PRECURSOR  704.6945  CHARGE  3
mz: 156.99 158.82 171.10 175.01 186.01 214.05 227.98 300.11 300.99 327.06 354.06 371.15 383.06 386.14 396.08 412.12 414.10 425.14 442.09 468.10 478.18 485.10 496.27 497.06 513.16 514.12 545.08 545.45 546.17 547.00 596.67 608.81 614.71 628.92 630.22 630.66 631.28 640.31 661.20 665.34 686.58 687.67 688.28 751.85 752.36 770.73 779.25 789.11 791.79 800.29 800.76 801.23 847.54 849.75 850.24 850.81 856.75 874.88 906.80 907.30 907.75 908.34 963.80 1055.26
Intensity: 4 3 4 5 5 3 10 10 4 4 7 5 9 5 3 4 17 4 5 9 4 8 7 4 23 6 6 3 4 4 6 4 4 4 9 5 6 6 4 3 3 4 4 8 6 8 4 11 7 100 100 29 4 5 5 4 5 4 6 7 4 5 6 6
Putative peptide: ADLNVPQDAAGAITDDTRIR
ID confidence: 0.90
PTMs: none
Molecular formula: C87H146N28O33
Intensity explained: 31%
Cleavages seen: 6 of 19
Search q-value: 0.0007
Source protein: Phosphoglycerate kinase, chromosomal (cbbKC, P50319)
Residues: 39-58
Taxon: Cupriavidus necator
Labelled peaks: 175.01 = y1; 630.22 = y12 2+; 751.85 = y14 2+; 800.29 = y15 2+; 300.11 = b3; 414.10 = b4; 513.16 = b5; 396.08 = b4-H2O; 514.12 = b5 iso1

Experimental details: The sample analysed here came from Cupriavidus necator H16. Cupriavidus necator was grown in bioreactors on different H2:CO2 gas ratios (1:1, 3:1, 8:1) to study single cell protein and PHB production. Cell pellets were sampled on days 0, 1 and 7 for label-free proteomics to compare protein expression across gas ratios and time. Conditions of this sample: strain: H16 (ATCC 17699); material: cell pellet; medium: defined minimal medium DSM 55 modified. Peptides were generated by digestion with trypsin. Measurements were performed with Orbitrap Fusion Lumos as the instrument. Fragment masses are of low resolution, good to about 0.5 m/z.